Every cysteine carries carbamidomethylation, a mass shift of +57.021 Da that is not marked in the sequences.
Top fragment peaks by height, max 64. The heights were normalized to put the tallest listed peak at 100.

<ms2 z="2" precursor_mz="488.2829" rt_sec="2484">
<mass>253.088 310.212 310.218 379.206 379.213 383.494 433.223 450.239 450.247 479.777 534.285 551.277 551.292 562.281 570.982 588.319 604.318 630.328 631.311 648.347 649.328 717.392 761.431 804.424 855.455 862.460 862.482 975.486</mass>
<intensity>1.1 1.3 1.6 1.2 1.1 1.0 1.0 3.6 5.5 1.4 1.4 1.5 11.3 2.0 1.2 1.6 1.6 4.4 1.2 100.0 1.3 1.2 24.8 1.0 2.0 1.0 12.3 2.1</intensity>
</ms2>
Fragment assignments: [(648.35, "y6"), (761.43, "y7"), (862.48, "y8"), (551.29, "y5"), (450.25, "y4"), (630.33, "y6-H2O"), (479.78, "p-NH3 2+"), (310.21, "b3-H2O"), (631.31, "y6-NH3"), (379.21, "y3"), (433.22, "y4-NH3")]
Proposed sequence: LTLPTAGFR
Match confidence: 99%
Mods: none; Elemental formula: C45H74N12O12; Calculated mass: 974.5549 Da; Precursor error: -3.8 ppm; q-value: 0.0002; Residues the ladder does not order: G7-R9

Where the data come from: Species: Chryseobacterium nematophagum. Recorded for this sample: material: culture supernatant (secreted proteins); time: overnight culture; extract: TCA precipitation. enzyme=trypsin. Mass spectrometer used: timsTOF HT.